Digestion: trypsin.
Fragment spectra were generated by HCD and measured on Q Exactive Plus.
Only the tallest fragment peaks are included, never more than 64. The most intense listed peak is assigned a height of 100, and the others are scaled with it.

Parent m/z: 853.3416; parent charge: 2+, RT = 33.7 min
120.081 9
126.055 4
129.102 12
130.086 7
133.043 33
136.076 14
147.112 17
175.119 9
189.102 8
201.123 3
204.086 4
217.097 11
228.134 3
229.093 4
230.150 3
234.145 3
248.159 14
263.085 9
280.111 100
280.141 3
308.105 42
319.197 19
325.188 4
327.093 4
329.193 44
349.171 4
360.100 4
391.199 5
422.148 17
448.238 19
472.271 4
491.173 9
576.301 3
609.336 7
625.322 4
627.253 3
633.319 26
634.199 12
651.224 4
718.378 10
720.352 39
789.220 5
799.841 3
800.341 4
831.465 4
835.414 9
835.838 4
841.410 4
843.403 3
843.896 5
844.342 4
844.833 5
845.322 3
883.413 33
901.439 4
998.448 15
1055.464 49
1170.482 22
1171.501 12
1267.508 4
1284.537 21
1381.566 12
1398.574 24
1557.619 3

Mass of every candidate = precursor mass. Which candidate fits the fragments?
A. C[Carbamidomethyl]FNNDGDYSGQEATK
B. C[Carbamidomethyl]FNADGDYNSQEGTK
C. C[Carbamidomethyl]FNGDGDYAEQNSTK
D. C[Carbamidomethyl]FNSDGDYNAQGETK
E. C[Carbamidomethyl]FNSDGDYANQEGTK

(A)

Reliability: almost certain
Ions assigned: a2 = 280.111, y10 = 1055.464, b2 = 308.105, y7 = 720.352, a1 = 133.043, y8 = 883.413, y6 = 633.319, y13 = 1398.574, y11 = 1170.482, y12 = 1284.537, y4 = 448.238, y3 = 319.197, b3 = 422.148, y1 = 147.112, y9 = 998.448, y2 = 248.159, immonium Y = 136.076, y1-H2O = 129.102, immonium F = 120.081, y1-NH3 = 130.086, parent-NH3²⁺ = 844.833, parent-H2O²⁺ = 844.342, y12-NH3 = 1267.508, b5 = 651.224, int. NN = 229.093, y5 = 576.301, y2-H2O = 230.150